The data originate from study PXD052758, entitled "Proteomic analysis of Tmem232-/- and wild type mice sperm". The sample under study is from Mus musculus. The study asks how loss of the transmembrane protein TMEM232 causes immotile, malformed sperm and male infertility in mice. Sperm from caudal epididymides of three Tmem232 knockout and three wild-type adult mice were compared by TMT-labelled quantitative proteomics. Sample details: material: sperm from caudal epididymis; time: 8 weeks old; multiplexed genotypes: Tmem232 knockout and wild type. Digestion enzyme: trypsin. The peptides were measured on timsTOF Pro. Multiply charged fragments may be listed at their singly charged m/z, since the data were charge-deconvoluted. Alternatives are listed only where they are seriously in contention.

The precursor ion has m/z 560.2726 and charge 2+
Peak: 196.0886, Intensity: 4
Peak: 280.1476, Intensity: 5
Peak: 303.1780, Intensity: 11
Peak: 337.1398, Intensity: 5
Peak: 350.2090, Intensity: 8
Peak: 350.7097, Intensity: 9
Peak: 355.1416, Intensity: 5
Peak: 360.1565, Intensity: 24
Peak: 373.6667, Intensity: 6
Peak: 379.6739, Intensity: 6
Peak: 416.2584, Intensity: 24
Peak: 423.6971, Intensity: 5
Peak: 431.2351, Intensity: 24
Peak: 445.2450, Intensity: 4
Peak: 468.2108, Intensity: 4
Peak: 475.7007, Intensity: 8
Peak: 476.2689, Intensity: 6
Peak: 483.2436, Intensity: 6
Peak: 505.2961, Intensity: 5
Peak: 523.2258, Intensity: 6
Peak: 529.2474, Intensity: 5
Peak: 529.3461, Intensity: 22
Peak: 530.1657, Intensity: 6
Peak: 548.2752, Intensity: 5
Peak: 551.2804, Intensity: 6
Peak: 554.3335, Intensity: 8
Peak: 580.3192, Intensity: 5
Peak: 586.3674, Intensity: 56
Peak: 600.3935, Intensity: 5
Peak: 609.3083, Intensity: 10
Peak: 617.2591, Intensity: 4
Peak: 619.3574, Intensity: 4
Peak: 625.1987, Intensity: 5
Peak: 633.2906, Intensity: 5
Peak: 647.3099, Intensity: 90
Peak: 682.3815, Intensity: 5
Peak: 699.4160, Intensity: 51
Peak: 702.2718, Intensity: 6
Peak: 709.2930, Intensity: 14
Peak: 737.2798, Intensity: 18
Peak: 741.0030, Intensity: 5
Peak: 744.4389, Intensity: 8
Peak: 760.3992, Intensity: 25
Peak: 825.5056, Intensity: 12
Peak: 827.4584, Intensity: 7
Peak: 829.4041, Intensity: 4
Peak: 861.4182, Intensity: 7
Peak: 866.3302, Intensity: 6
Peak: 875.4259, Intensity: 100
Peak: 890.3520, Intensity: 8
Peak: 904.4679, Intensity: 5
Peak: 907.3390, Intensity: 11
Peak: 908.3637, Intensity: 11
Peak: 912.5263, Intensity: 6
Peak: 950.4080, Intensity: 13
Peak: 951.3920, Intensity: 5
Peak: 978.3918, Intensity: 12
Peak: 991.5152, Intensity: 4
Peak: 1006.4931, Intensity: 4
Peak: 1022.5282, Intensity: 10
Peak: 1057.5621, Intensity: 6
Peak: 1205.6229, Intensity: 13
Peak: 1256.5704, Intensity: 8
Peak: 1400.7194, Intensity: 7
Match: MLDLNTEQR - 95%
Chemical formula: C45H78N14O17S
Theoretical neutral mass: 1118.5390 Da
Mass error: -7.5 ppm
Bond coverage: 4 of 8
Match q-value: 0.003
Measured neutral mass: 1118.531 Da
Residues the ladder does not order: M1-L2, N5-E7, Q8-R9
Annotation:
Peak: 196.0886, Intensity: 4 "?"
Peak: 280.1476, Intensity: 5 "?"
Peak: 303.1780, Intensity: 11 "y2"
Peak: 337.1398, Intensity: 5 "?"
Peak: 350.2090, Intensity: 8 "?"
Peak: 350.7097, Intensity: 9 "?"
Peak: 355.1416, Intensity: 5 "?"
Peak: 360.1565, Intensity: 24 "b3"
Peak: 373.6667, Intensity: 6 "?"
Peak: 379.6739, Intensity: 6 "?"
Peak: 416.2584, Intensity: 24 "?"
Peak: 423.6971, Intensity: 5 "?"
Peak: 431.2351, Intensity: 24 "?"
Peak: 445.2450, Intensity: 4 "?"
Peak: 468.2108, Intensity: 4 "?"
Peak: 475.7007, Intensity: 8 "?"
Peak: 476.2689, Intensity: 6 "?"
Peak: 483.2436, Intensity: 6 "?"
Peak: 505.2961, Intensity: 5 "?"
Peak: 523.2258, Intensity: 6 "?"
Peak: 529.2474, Intensity: 5 "?"
Peak: 529.3461, Intensity: 22 "?"
Peak: 530.1657, Intensity: 6 "?"
Peak: 548.2752, Intensity: 5 "?"
Peak: 551.2804, Intensity: 6 "prec-H2O++"
Peak: 554.3335, Intensity: 8 "?"
Peak: 580.3192, Intensity: 5 "?"
Peak: 586.3674, Intensity: 56 "?"
Peak: 600.3935, Intensity: 5 "?"
Peak: 609.3083, Intensity: 10 "?"
Peak: 617.2591, Intensity: 4 "?"
Peak: 619.3574, Intensity: 4 "?"
Peak: 625.1987, Intensity: 5 "?"
Peak: 633.2906, Intensity: 5 "?"
Peak: 647.3099, Intensity: 90 "y5"
Peak: 682.3815, Intensity: 5 "?"
Peak: 699.4160, Intensity: 51 "?"
Peak: 702.2718, Intensity: 6 "?"
Peak: 709.2930, Intensity: 14 "?"
Peak: 737.2798, Intensity: 18 "?"
Peak: 741.0030, Intensity: 5 "?"
Peak: 744.4389, Intensity: 8 "?"
Peak: 760.3992, Intensity: 25 "y6"
Peak: 825.5056, Intensity: 12 "?"
Peak: 827.4584, Intensity: 7 "?"
Peak: 829.4041, Intensity: 4 "?"
Peak: 861.4182, Intensity: 7 "?"
Peak: 866.3302, Intensity: 6 "?"
Peak: 875.4259, Intensity: 100 "y7"
Peak: 890.3520, Intensity: 8 "?"
Peak: 904.4679, Intensity: 5 "?"
Peak: 907.3390, Intensity: 11 "?"
Peak: 908.3637, Intensity: 11 "?"
Peak: 912.5263, Intensity: 6 "?"
Peak: 950.4080, Intensity: 13 "?"
Peak: 951.3920, Intensity: 5 "?"
Peak: 978.3918, Intensity: 12 "?"
Peak: 991.5152, Intensity: 4 "?"
Peak: 1006.4931, Intensity: 4 "?"
Peak: 1022.5282, Intensity: 10 "?"
Peak: 1057.5621, Intensity: 6 "?"
Peak: 1205.6229, Intensity: 13 "?"
Peak: 1256.5704, Intensity: 8 "?"
Peak: 1400.7194, Intensity: 7 "?"